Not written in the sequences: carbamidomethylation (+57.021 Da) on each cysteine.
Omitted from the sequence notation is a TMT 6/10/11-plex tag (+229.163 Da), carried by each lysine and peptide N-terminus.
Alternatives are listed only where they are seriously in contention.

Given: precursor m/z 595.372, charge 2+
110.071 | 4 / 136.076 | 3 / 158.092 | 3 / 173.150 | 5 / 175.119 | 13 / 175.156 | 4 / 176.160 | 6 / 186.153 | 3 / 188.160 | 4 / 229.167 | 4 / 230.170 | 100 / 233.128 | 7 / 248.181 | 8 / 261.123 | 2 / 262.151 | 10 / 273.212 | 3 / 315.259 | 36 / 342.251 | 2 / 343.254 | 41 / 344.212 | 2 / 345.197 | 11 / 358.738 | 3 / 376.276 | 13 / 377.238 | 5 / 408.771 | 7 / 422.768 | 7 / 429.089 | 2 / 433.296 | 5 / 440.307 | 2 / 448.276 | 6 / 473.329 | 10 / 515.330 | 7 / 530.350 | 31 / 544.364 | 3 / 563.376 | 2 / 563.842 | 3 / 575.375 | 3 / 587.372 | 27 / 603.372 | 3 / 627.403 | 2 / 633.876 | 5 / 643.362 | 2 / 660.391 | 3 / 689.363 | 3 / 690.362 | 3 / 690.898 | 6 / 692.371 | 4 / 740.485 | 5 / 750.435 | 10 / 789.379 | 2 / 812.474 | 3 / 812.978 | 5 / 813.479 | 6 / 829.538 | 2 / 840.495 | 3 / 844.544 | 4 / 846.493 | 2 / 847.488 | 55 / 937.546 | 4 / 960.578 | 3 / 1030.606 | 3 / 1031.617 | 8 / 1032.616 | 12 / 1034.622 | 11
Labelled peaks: [(230.170, "cleaved tag"), (847.488, "y6"), (343.254, "b1"), (315.259, "a1"), (530.350, "y3"), (587.372, "y4"), (376.276, "y1"), (750.435, "y5"), (233.128, "int(PY-CO)"), (433.296, "y2"), (660.391, "b4"), (603.372, "b3"), (136.076, "imm Y"), (575.375, "a3"), (261.123, "int(PY)"), (440.307, "b2")]
Interpretation: LPYGPGK
Conf.: confident, 99%
Modified residues: only the fixed ones | Chemical formula: C51[13C]8H94N10[15N]2O13 | Monoisotopic mass: 1188.7272 Da | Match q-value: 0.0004 | Source protein: Secretogranin-2 (Scg2, P10362) | Position in protein: 468-474 | Taxon: Rattus norvegicus

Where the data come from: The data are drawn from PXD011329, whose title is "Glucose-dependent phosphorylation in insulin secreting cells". The origin of the sample is Rattus norvegicus. RIPA lysis, TCEP reduction, iodoacetamide alkylation, methanol/chloroform precipitation, trypsin/LysC digestion, TMT10plex labelling and pooling, TiO2 phosphopeptide enrichment; nano RP-LC MS/MS on an LTQ Orbitrap Elite with C18 PepMap columns. Sample details: strain: INS-1E; material: cell lysate; medium: Krebs-Ringer bicarbonate HEPES buffer; multiplexed conditions: high glucose 16.7 mM and low glucose 2.5 mM at 5, 30 and 60 min. Proteolysis: trypsin. Measurements were performed with LTQ Orbitrap Elite as the instrument.